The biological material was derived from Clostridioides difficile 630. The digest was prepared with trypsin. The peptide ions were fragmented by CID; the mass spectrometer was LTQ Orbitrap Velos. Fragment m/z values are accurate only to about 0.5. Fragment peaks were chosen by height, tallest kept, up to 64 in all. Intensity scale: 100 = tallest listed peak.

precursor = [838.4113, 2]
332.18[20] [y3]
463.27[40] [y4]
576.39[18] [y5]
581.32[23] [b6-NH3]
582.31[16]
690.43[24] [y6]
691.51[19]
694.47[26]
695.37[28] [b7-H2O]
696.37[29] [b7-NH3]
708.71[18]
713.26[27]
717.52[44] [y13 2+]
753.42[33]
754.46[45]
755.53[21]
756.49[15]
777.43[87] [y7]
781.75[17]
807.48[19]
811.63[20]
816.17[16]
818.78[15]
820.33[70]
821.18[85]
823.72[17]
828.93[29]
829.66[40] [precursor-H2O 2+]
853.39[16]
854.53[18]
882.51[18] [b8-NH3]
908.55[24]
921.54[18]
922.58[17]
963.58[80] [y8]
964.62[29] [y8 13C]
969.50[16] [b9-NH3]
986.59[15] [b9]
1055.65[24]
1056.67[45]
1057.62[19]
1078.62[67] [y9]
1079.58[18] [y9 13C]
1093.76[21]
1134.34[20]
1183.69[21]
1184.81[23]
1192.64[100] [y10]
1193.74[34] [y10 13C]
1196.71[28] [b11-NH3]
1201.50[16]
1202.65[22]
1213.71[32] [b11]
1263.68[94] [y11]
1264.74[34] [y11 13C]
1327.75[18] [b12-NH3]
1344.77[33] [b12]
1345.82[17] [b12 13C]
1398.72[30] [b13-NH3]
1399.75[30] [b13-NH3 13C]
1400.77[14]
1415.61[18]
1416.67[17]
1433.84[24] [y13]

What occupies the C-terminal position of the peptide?
Lysine (K).

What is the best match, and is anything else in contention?
LEGLANDWSNLMANK (firm, 99%)